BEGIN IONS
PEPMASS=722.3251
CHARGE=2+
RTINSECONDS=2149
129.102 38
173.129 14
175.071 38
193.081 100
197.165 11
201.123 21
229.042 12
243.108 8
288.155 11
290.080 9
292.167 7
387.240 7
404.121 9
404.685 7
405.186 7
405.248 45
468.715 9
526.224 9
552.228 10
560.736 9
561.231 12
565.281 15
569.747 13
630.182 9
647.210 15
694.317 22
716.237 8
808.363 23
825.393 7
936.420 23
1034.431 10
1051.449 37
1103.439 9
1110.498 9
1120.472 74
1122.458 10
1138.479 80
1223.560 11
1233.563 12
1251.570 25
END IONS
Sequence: KYIC[Carbamidomethyl]ENQDSISS (firm, 99%)
Mods: carbamidomethylation on C4
Calculated monoisotopic mass: 1442.6348 Da
Precursor error: +0.6 ppm
Share of listed intensity explained: 81%
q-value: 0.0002
Source protein: Albumin (ALB, P02768)
Protein positions: 286-297
Organism: Homo sapiens
Neutral mass: 1442.636 Da
Identified fragments: {"int SI-CO": 173.129, "y2-H2O": 175.071, "y2": 193.081, "int SI": 201.123, "int NQ": 243.108, "y3-H2O": 288.155, "int C[Carbamidomethyl]E": 290.080, "b2": 292.167, "b3-H2O": 387.240, "int C[Carbamidomethyl]EN": 404.121, "b6 2+": 404.685, "b6 2+ isotope": 405.186, "b3": 405.248, "b7 2+": 468.715, "b8 2+": 526.224, "b9-H2O 2+": 560.736, "b9-NH3 2+": 561.231, "b4": 565.281, "b9 2+": 569.747, "b5": 694.317, "b6": 808.363, "b7": 936.420, "b8-NH3": 1034.431, "b8": 1051.449, "b9-H2O": 1120.472, "b9": 1138.479, "b10-H2O": 1233.563, "b10": 1251.570}

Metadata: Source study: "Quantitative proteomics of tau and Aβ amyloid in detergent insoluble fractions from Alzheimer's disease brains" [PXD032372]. The specimen is from Homo sapiens. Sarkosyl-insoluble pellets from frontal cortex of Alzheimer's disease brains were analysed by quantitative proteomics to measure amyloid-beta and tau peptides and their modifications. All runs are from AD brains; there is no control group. Sample conditions: material: frontal cortex; clinical group: Alzheimer's disease. Protease used: Lys-N. Fragmentation: HCD; instrument: Orbitrap Eclipse.